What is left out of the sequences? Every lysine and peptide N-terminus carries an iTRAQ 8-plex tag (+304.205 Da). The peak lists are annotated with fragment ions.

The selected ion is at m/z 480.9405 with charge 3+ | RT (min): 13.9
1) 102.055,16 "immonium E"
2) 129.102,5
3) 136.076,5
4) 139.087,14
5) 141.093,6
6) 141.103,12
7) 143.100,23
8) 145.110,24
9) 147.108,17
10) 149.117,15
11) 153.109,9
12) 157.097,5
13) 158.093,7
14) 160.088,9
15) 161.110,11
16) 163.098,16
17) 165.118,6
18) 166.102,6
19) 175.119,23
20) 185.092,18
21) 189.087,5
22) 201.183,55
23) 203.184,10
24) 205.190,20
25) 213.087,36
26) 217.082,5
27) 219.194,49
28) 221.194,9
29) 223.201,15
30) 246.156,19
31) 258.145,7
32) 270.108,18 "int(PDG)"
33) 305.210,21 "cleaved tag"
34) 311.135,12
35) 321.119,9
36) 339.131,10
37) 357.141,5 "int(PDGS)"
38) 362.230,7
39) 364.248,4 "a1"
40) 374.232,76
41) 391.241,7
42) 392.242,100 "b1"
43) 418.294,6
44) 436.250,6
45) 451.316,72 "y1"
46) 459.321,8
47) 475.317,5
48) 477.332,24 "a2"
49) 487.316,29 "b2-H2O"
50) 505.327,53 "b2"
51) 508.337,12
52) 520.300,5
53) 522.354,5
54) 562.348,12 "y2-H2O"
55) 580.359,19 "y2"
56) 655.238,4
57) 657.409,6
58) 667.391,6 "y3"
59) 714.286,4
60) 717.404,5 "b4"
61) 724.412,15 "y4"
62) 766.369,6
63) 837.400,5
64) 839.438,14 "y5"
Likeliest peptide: SIPDGSEK
Probability: 0.99
Could also be: none close
Chemical formula: C48[13C]14H105N15[15N]2O21
Monoisotopic mass: 1439.8081 Da
Precursor mass error: -5.9 ppm
Bonds covered: 7 of 7
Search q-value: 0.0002
Neutral mass: 1439.800 Da
Order not fixed by the main ion series: none

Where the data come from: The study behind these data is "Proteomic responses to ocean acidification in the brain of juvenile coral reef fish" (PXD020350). The sample was taken from Acanthochromis polyacanthus. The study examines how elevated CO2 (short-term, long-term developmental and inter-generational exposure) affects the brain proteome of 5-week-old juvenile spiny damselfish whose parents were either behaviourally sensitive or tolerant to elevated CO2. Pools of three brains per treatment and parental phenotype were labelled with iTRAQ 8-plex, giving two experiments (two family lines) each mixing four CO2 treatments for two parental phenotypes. Experimental condition: material: whole brain; time: juvenile, 5 weeks old; extract: protein, tryptic peptides, SCX fractionated; mixed channels: control and elevated CO2 (short-term, long-term, inter-generational) for sensitive and tolerant parental phenotypes. Peptides were produced with trypsin as the protease. MS used: Q Exactive HF.